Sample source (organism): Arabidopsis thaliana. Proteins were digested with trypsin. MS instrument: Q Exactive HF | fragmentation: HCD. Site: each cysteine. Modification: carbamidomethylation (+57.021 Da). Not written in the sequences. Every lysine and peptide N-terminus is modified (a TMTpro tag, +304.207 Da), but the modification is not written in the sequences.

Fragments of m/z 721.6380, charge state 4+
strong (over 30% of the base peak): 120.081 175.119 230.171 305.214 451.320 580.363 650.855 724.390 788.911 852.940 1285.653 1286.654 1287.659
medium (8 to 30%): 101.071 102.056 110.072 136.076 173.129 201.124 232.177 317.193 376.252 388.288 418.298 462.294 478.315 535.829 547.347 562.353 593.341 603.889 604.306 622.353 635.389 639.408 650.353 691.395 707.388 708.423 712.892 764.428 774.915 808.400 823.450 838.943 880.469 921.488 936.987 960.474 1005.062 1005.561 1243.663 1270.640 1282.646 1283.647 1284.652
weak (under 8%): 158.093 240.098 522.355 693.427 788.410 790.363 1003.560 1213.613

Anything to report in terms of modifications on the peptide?
Negative.

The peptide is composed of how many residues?
It contains 17 residues.

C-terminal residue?
Lysine [K].

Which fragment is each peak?
451.320 [y1 +K], 580.363 [y2 +E], 708.423 [y3 +Q], 823.450 [y4 +D], 880.469 [y5 +G], 376.252 [b1 +A], 478.315 [b3(2+) +FK], 535.829 [b4(2+) +D], 593.341 [b5(2+) +D], 650.855 [b6(2+) +D], 724.390 [b7(2+) +F], 788.911 [b8(2+) +E], 852.940 [b9(2+) +Q], 562.353 [y2-H2O], 691.395 [y3-NH3], 936.987 [b11-H2O(2+)], 173.129 [internal SL-CO], 201.124 [internal SL], 101.071 [immonium Q], 102.056 [immonium E], 120.081 [immonium F], 305.214 [intact tag]

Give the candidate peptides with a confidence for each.
AFKDDDFEQVSLGDQEK - secure
Probably mixed in: SGTEELLSFR, 2+, precursor 721.90. Ions: 175.119 [y1], 635.389 [y5], 764.428 [y6], 808.400 [b5], 921.488 [b6]